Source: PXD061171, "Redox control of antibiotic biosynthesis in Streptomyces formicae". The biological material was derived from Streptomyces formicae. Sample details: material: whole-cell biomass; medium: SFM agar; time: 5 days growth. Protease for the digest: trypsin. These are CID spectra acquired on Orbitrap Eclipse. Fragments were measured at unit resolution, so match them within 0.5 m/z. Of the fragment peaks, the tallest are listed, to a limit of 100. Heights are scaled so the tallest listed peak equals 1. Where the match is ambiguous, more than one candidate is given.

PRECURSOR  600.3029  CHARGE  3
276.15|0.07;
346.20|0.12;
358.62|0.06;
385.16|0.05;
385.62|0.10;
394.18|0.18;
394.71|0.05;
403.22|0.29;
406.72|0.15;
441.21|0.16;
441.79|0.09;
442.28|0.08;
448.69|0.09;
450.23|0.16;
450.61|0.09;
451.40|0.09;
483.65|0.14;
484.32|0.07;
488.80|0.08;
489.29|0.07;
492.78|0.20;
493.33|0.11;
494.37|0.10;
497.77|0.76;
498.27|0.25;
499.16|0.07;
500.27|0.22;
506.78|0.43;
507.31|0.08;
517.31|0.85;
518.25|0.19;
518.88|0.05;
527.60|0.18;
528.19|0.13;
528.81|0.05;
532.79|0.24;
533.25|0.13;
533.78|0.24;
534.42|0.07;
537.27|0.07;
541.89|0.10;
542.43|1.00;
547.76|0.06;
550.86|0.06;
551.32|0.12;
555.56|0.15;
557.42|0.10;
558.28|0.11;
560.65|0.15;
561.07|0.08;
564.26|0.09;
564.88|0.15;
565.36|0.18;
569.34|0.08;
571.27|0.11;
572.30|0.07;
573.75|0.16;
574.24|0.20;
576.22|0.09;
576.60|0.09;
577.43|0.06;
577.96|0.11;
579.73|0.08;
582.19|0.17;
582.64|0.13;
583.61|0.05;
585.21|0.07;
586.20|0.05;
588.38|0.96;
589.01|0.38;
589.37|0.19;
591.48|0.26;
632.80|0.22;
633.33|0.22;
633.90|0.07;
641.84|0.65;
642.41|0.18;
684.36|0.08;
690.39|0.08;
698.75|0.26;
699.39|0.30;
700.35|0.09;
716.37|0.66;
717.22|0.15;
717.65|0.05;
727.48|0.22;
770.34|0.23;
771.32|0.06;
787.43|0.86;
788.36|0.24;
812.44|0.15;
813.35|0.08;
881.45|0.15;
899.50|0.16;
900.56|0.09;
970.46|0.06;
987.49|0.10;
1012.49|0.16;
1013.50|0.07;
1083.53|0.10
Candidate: AHLSQFQSIAQANGGNR
Posterior probability: 0.99
Modifications: none
Chemical formula: C75H119N27O25
Precursor error: -0.1 ppm
Bond coverage: 10 of 16
Source protein: Aminopeptidase Y (Arg, Lys, Leu preference) (KY5_6276c, A0A291QII5)
Measured neutral mass: 1797.887 Da
Fragment annotation: 346.20: y3, 403.22: y4, 517.31: y5, 588.38: y6, 716.37: y7, 787.43: y8, 394.18: y8++, 987.49: y10, 558.28: y11++, 537.27: b5, 684.36: b6, 812.44: b7, 406.72: b7++, 899.50: b8, 450.23: b8++, 1012.49: b9, 506.78: b9++, 1083.53: b10, 542.43: b10++, 641.84: b12++, 727.48: b14++, 500.27: y5-NH3, 881.45: b8-H2O, 497.77: b9-H2O++, 518.25: y5 M+1, 717.22: y7 M+1, 788.36: y8 M+1, 813.35: b7 M+1, 1013.50: b9 M+1